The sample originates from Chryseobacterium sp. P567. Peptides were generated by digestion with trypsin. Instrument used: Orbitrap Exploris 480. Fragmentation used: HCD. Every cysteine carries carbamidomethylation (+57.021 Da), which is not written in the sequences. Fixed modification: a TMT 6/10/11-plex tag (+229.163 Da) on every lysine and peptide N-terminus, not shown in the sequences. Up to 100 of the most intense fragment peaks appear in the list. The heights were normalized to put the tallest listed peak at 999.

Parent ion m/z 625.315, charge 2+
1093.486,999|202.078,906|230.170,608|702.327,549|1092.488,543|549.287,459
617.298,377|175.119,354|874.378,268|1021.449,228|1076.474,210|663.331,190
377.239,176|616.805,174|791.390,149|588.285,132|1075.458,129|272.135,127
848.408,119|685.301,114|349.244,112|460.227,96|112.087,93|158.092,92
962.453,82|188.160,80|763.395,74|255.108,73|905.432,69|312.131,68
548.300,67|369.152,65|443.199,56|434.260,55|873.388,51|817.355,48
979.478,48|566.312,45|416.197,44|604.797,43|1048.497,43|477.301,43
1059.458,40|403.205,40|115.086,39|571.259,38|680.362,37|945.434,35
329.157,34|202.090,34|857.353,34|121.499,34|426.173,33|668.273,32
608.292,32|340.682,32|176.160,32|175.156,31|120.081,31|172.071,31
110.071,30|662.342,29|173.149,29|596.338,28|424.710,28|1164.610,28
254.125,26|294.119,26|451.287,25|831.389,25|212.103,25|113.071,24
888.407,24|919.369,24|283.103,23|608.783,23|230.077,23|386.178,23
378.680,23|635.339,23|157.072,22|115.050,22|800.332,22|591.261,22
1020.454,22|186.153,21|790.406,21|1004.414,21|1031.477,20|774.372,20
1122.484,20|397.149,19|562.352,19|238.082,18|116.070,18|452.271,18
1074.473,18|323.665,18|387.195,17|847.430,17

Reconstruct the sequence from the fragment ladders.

Precursor neutral mass is 1248.615 Da (m/z 625.315, charge state 2+).

y series from the C-terminal end, starting value H2O + H+ (19.018):
y1 175.119: +156.101 = R
y? 403.205: +228.086 = a gap, perhaps M + P, or N + N
y? 460.227: +57.022 = G
y? 588.285: +128.058 = Q
y? 702.327: +114.042 = N
y? 873.388: +171.061 = a gap, perhaps G + N
Gap between the last y ion and the whole peptide (MH+): 376.23 = F with the terminal +229.16

b series | from N-terminus | start H+ (1.007):
b1 377.239: +376.232 = F with the terminal +229.16
b2 434.260: +57.021 = G
b3 548.300: +114.040 = N
b4 662.342: +114.042 = N
b5 790.406: +128.064 = Q
b6 847.430: +57.024 = G

Together the steps give FGNNQG[228.086 Da]R, with each open stretch written as its mass.

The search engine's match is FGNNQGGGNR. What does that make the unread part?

228.086 = GGN (calculated 228.086)
Its calculated mass is 1248.616 Da, and the precursor gives 1248.615.

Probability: 99%
Peak annotations: [(112.087, "immonium R-17"), (120.081, "immonium F"), (158.092, "y1-17"), (172.071, "GGG internal"), (175.119, "y1"), (230.170, "tag ion"), (272.135, "y2-17"), (329.157, "y3-17"), (349.244, "a1"), (377.239, "b1"), (386.178, "y4-17"), (403.205, "y4"), (434.260, "b2"), (443.199, "y5-17"), (460.227, "y5"), (548.300, "b3"), (571.259, "y6-17"), (588.285, "y6"), (616.805, "prec-17^2"), (662.342, "b4"), (685.301, "y7-17"), (702.327, "y7"), (790.406, "b5"), (847.430, "b6"), (873.388, "y9")]